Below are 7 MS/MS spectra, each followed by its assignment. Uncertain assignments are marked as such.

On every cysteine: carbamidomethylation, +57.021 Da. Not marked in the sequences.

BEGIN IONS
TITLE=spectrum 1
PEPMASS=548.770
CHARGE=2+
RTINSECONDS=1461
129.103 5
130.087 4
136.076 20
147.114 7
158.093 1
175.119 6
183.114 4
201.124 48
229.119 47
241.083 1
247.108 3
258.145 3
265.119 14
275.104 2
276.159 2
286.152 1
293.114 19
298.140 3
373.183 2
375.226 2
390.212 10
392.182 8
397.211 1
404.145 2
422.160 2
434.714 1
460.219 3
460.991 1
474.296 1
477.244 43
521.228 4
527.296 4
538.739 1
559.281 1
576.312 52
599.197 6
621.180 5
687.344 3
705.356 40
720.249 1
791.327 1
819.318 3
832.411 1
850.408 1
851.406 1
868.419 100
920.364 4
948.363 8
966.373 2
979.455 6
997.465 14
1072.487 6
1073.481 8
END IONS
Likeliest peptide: VEYEVSSQR (confidence 99%)
Backbone bonds with an ion: 7 of 8
Organism: Homo sapiens
Matched peaks: 175.119 = y1, 390.212 = y3, 477.244 = y4, 576.312 = y5, 705.356 = y6, 868.419 = y7, 434.714 = y7^2, 997.465 = y8, 229.119 = b2, 392.182 = b3, 521.228 = b4, 158.093 = y1-NH3, 286.152 = y2-NH3, 373.183 = y3-NH3, 460.219 = y4-NH3, 559.281 = y5-NH3, 687.344 = y6-H2O, 850.408 = y7-H2O, 979.455 = y8-H2O, 201.124 = a2, 265.119 = int(EY-CO), 275.104 = int(EY-H2O), 293.114 = int(EY), 404.145 = int(EYE-H2O), 422.160 = int(EYE), 136.076 = Imm-Y

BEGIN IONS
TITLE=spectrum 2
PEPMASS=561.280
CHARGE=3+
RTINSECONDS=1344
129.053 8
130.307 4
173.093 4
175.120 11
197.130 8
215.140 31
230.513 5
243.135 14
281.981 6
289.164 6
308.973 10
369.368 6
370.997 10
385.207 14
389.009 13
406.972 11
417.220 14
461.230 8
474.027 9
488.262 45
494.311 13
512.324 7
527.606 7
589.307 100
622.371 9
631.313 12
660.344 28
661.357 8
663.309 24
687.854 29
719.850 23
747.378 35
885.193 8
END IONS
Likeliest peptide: LM[Oxidation]KRQMMSATAQNR (confidence 35%); or LMKRQMM[Oxidation]SATAQNR (confidence 30%); or LMKRQM[Oxidation]MSATAQNR (confidence 25%)
The peaks do not settle the modification site.
Organism: Homo sapiens
Matched peaks (top candidate): 175.120 = y1, 289.164 = y2, 417.220 = y3, 488.262 = y4, 589.307 = y5, 660.344 = y6, 747.378 = y7, 197.130 = b2-CH4SO, 173.093 = int(AT)

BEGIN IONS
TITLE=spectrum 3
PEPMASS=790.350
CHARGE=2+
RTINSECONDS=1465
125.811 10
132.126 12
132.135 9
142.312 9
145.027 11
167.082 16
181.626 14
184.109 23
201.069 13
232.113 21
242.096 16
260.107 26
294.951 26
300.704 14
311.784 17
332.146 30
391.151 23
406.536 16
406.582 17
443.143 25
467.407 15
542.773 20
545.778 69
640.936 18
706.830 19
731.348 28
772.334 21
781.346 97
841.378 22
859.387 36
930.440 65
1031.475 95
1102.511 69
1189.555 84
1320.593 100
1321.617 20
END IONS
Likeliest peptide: QMMSATAQNREPES (confidence 99%)
Backbone bonds with an ion: 7 of 13
Organism: Homo sapiens
Matched peaks: 332.146 = y3, 859.387 = y7, 930.440 = y8, 1031.475 = y9, 1102.511 = y10, 1189.555 = y11, 1320.593 = y12, 260.107 = b2, 391.151 = b3, 841.378 = y7-H2O, 242.096 = b2-H2O, 232.113 = a2, 781.346 = precursor-H2O^2

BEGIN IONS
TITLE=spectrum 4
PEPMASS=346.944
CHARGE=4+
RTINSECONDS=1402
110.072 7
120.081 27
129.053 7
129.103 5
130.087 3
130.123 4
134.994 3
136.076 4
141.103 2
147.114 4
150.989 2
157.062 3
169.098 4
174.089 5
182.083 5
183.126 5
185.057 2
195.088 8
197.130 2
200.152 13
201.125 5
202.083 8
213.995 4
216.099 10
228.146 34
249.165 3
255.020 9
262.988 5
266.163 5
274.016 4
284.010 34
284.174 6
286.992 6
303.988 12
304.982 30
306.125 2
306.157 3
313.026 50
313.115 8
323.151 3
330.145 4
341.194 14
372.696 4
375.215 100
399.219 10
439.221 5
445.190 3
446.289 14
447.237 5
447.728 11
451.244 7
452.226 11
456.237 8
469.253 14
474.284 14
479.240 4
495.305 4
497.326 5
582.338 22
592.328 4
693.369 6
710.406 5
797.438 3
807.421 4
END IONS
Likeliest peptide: RAFVNSQIQGHK (confidence 99%)
Backbone bonds with an ion: 10 of 11
Organism: Homo sapiens
Matched peaks: 147.114 = y1, 284.174 = y2, 341.194 = y3, 469.253 = y4, 582.338 = y5, 710.406 = y6, 797.438 = y7, 399.219 = y7^2, 456.237 = y8^2, 228.146 = b2, 375.215 = b3, 474.284 = b4, 129.103 = y1-H2O, 130.087 = y1-NH3, 266.163 = y2-H2O, 451.244 = y4-H2O, 452.226 = y4-NH3, 693.369 = y6-NH3, 447.237 = y8-H2O^2, 447.728 = y8-NH3^2, 200.152 = a2, 446.289 = a4, 174.089 = int(NS-CO), 195.088 = int(GH), 202.083 = int(NS), 216.099 = int(SQ), 330.145 = int(NSQ), 110.072 = Imm-H, 120.081 = Imm-F

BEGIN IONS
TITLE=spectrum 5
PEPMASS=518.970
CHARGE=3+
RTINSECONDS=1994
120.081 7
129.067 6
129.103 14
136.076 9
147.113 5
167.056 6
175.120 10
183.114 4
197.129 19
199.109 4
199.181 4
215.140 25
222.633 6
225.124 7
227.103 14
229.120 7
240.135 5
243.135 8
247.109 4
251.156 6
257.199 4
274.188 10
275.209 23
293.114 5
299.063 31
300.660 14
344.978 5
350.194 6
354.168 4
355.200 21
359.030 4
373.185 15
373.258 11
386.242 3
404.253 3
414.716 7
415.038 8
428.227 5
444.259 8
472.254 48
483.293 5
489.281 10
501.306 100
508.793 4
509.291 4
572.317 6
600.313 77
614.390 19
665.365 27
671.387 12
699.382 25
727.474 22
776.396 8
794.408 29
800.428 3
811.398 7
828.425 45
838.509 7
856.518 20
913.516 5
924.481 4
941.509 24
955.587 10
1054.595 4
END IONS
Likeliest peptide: RDTVQVELIPEKK (confidence 99%)
Backbone bonds with an ion: 10 of 12
Organism: Homo sapiens
Matched peaks: 147.113 = y1, 275.209 = y2, 404.253 = y3, 501.306 = y4, 251.156 = y4^2, 614.390 = y5, 727.474 = y6, 856.518 = y7, 955.587 = y8, 373.185 = b3, 472.254 = b4, 600.313 = b5, 300.660 = b5^2, 699.382 = b6, 350.194 = b6^2, 828.425 = b7, 414.716 = b7^2, 941.509 = b8, 1054.595 = b9, 129.103 = y1-H2O, 257.199 = y2-H2O, 386.242 = y3-H2O, 483.293 = y4-H2O, 838.509 = y7-H2O, 811.398 = b7-NH3, 924.481 = b8-NH3, 444.259 = a4, 572.317 = a5, 671.387 = a6, 800.428 = a7, 913.516 = a8, 199.109 = int(PE-CO), 215.140 = int(EL-CO), 225.124 = int(EL-H2O), 227.103 = int(PE), 229.120 = int(VE), 243.135 = int(EL), 355.200 = int(PEK)

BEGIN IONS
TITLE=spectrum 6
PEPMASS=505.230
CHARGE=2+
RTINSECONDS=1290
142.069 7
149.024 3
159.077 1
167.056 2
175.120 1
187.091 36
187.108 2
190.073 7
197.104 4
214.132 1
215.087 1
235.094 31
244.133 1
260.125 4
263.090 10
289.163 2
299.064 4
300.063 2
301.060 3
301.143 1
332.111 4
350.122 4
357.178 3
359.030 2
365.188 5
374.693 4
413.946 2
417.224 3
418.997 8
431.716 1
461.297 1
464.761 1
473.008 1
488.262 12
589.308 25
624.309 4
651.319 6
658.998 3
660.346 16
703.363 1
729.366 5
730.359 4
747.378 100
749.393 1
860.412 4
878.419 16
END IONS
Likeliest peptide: MMSATAQNR (confidence 90%)
Backbone bonds with an ion: 8 of 8
Organism: Homo sapiens
Matched peaks: 175.120 = y1, 289.163 = y2, 417.224 = y3, 488.262 = y4, 589.308 = y5, 660.346 = y6, 747.378 = y7, 878.419 = y8, 263.090 = b2, 350.122 = b3, 729.366 = y7-H2O, 730.359 = y7-NH3, 365.188 = y7-H2O^2, 860.412 = y8-H2O, 332.111 = b3-H2O, 235.094 = a2, 159.077 = int(SA), 244.133 = int(ATA), 260.125 = int(SAT)

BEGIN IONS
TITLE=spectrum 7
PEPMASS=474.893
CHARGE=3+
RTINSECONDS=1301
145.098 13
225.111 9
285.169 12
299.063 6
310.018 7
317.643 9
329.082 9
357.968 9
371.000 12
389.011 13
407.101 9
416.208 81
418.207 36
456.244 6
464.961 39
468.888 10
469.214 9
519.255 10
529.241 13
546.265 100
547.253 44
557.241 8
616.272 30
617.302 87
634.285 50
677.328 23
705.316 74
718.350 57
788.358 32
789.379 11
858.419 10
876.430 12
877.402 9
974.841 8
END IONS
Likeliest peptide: RQMMSATAQNRE (confidence 99%)
Backbone bonds with an ion: 8 of 11
Organism: Homo sapiens
Matched peaks: 418.207 = y3, 546.265 = y4, 617.302 = y5, 718.350 = y6, 789.379 = y7, 876.430 = y8, 285.169 = b2, 416.208 = b3, 547.253 = b4, 634.285 = b5, 317.643 = b5^2, 705.316 = b6, 877.402 = b8, 858.419 = y8-H2O, 529.241 = b4-H2O, 616.272 = b5-H2O, 788.358 = b7-H2O, 519.255 = a4, 677.328 = a6, 468.888 = precursor-H2O^3, 469.214 = precursor-NH3^3

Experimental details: Sample from Homo sapiens. The spectra were recorded with HCD fragmentation.